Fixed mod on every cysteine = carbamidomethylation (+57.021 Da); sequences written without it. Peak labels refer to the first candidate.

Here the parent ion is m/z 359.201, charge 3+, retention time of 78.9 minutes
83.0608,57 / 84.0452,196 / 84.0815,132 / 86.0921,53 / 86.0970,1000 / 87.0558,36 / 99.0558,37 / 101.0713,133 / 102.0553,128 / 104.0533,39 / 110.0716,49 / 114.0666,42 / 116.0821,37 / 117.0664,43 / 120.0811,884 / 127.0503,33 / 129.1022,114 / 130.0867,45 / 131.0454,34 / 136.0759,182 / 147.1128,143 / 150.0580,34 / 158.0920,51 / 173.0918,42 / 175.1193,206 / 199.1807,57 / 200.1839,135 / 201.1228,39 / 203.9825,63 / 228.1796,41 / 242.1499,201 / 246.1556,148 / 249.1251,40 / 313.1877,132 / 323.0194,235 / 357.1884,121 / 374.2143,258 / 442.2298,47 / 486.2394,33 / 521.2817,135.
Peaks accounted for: y1 +R 175.12 | y2 +A 246.16 | y3 +Q 374.21 | y4 +F 521.28 | b2 +LQ 242.15 | b3 +A 313.19 | b4 +E 442.23 | y1-NH3 158.09 | y3-NH3 357.19 | immonium E-H2O 84.05 | immonium L/I 86.10 | immonium Q 101.07 | immonium E 102.06 | immonium F 120.08
Rank 1: LQAEIFQAR (confident, 99%)
Modified residues: none; Molecular formula: C48H78N14O14; Theoretical neutral mass: 1074.5822 Da; Explained intensity: 67%; Bond coverage: 7 of 8; Protein: Apolipoprotein E (Apoe, P08226); Position in protein: 262-270; Measured neutral mass: 1074.581 Da; Order not fixed by the main ion series: L1-Q2

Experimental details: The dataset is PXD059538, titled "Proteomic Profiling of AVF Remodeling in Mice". Sample source (organism): Mus musculus. Saline-perfused IVC tissue flash-frozen, lysed in RIPA buffer, homogenized on ice, enzymatically digested; LC-MS/MS on Q Exactive HF. Sample details: material: inferior vena cava tissue; time: postoperative day 7. Digest: trypsin. The data come from Q Exactive HF.